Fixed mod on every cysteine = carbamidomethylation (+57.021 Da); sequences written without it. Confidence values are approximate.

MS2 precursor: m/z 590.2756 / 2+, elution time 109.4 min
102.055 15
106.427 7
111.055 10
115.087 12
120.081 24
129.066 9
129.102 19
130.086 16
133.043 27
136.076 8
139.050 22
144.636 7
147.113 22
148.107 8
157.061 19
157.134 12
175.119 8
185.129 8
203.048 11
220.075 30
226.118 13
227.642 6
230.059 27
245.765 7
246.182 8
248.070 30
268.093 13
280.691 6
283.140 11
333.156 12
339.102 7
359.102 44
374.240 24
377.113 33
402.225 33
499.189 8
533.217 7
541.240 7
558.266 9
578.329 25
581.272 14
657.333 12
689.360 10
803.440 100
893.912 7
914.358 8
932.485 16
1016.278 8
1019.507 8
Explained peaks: 102.055 [immonium E], 120.081 [immonium F], 129.066 [int. GA], 129.102 [y1-H2O], 130.086 [y1-NH3], 133.043 [a1], 147.113 [y1], 220.075 [a2], 226.118 [int. PQ], 230.059 [b2-H2O], 246.182 [y2], 248.070 [b2], 283.140 [int. PQG], 333.156 [int. QGF], 359.102 [b3-H2O], 374.240 [y4], 377.113 [b3], 402.225 [y8 2+], 558.266 [int. PQGFGA], 578.329 [y6], 581.272 [p-H2O 2+], 689.360 [y7-NH3], 803.440 [y8], 932.485 [y9]
Peptide: CSEPQGFGAVK (confidence 99%)
Chemical formula: C50H78N14O17S | Calculated mass: 1178.5390 Da | Explained intensity: 71% | Bond coverage: 6 of 10 | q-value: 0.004 | Termini: one end was not made by the enzyme | Order not fixed by the main ion series: C1-S2, P4-Q5, G6-F7, G8-A9

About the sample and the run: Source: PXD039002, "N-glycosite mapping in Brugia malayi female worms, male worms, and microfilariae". Sample origin: Brugia malayi. Sample details: material: whole worms; time: adult male; treatment: PNGase F deglycosylation in 18O water; extract: total tryptic peptides (no enrichment). The peptides result from digestion with trypsin. MS used: Q Exactive.